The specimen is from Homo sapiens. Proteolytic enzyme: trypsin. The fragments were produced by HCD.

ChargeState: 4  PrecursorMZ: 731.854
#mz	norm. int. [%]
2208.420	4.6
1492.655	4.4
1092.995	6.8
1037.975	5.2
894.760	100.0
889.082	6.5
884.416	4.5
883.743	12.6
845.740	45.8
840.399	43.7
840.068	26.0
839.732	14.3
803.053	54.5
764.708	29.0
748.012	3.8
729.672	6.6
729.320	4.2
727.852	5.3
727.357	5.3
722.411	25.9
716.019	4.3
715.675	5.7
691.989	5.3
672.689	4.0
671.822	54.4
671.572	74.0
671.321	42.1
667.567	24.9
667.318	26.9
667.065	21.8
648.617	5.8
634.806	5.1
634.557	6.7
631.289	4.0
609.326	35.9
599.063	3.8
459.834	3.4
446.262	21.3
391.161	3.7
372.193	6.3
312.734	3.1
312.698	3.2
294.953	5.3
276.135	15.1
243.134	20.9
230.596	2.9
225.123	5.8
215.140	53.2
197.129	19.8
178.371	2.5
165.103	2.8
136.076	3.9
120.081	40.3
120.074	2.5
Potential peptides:
- EIFQDFQEETKKDYESGQLYGLEK (confidence 90%)
Elemental formula: C131H194N30O46
Theoretical neutral mass: 2923.3763 Da
Intensity explained: 70%
Cleavages seen: 8 of 23
Protein match: La-related protein 1B (LARP1B, Q659C4)
Location: 791-814
Precursor neutral mass: 2923.387 Da
Ions assigned:
* 120.08 = imm. F
* 136.08 = imm. Y
* 215.14 = a2
* 225.12 = b2-H2O
* 243.13 = b2
* 276.14 = int(FQ)
* 372.19 = b3-H2O
* 391.16 = int(FQD)
* 446.26 = y4
* 609.33 = y5
* 634.56 = y21++++
* 634.81 = y21++++ M+1
* 671.32 = y22++++
* 671.57 = y22++++ M+1
* 671.82 = y22++++ M+2
* 722.41 = y6
* 727.36 = p-H2O++++
* 764.71 = y19+++
* 803.05 = y20+++
* 845.74 = y21+++
* 894.76 = y22+++
* 1037.98 = b17++
* 1093.00 = b18-H2O++